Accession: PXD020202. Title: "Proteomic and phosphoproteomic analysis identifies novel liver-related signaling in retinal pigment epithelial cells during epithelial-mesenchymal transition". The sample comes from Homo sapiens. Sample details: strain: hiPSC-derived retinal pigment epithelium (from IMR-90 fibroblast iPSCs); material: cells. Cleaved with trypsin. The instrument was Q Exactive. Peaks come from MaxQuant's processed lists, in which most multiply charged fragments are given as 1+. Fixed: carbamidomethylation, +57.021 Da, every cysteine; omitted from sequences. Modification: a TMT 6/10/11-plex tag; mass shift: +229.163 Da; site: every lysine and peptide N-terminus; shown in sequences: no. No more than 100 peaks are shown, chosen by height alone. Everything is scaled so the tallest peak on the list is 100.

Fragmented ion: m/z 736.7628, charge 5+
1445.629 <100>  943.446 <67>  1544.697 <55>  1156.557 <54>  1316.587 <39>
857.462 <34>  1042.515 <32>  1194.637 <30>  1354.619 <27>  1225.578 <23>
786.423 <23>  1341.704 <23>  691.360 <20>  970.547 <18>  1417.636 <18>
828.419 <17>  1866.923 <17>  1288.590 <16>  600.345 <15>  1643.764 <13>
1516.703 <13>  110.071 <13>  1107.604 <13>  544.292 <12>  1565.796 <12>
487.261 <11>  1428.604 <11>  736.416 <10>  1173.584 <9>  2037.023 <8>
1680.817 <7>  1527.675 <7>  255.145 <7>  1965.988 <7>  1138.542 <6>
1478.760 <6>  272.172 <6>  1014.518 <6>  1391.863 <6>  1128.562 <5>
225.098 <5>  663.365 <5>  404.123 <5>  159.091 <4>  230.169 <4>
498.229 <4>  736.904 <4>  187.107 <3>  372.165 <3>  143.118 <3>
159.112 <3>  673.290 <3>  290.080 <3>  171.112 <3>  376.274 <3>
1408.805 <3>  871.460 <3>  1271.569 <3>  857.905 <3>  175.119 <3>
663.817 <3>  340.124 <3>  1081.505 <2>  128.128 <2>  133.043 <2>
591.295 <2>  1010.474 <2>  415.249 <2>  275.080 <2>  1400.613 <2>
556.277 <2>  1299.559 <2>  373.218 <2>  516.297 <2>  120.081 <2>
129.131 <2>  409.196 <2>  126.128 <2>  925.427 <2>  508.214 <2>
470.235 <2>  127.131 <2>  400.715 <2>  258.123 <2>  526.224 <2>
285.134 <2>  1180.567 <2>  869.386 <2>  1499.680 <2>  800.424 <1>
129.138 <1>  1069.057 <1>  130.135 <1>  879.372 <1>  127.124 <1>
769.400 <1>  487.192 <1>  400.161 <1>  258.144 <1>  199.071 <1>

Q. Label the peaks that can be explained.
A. 110.071: imm. H; 120.081: imm. F; 126.128: reporter; 127.124: reporter; 127.131: reporter; 128.128: reporter; 129.131: reporter; 129.138: reporter; 130.135: reporter; 133.043: imm. C(cam); 143.118: int(VA-CO); 159.091: imm. W; 159.112: int(VS-CO); 171.112: int(VA); 175.119: y1; 187.107: int(VS); 225.098: int(SH); 230.169: intact tag; 255.145: y2-NH3; 258.123: int(AW); 258.144: int(AVS); 272.172: y2; 275.080: int(NC); 285.134: int(FH); 290.080: int(CE); 340.124: int(DSH); 372.165: int(SHF); 373.218: y3; 400.161: int(FHD); 404.123: int(NCE); 415.249: b2; 470.235: y4-NH3; 487.192: int(DSHF); 487.261: y4; 516.297: a3; 544.292: b3; 600.345: y5; 663.365: a4; 691.360: b4; 769.400: y6-NH3; 786.423: y6; 800.424: a5; 828.419: b5; 857.462: y7; 857.905: b13²⁺; 925.427: b6-H2O; 943.446: b6; 970.547: y8; 1014.518: a7; 1042.515: b7; 1107.604: y9; 1128.562: a8; 1138.542: b8-H2O; 1156.557: b8; 1194.637: y10; 1288.590: a9; 1299.559: b9-NH3; 1316.587: b9; 1341.704: y11; 1417.636: a10; 1428.604: b10-NH3; 1445.629: b10; 1478.760: y12; 1516.703: a11; 1527.675: b11-NH3; 1544.697: b11; 1565.796: y13; 1643.764: b12; 1680.817: y14; 1866.923: y16; 1965.988: y17; 2037.023: y18

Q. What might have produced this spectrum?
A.
#1 ANEFHDVNCEVVAVSVDSHFSHLAWINTPR [99%]

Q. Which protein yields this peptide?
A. Thioredoxin-dependent peroxide reductase, mitochondrial (PRDX3, P30048), residues 119 to 148.

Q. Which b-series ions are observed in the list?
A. b2, b3, b4, b5, b6, b7, b8, b9, b10, b11, b12 and b13.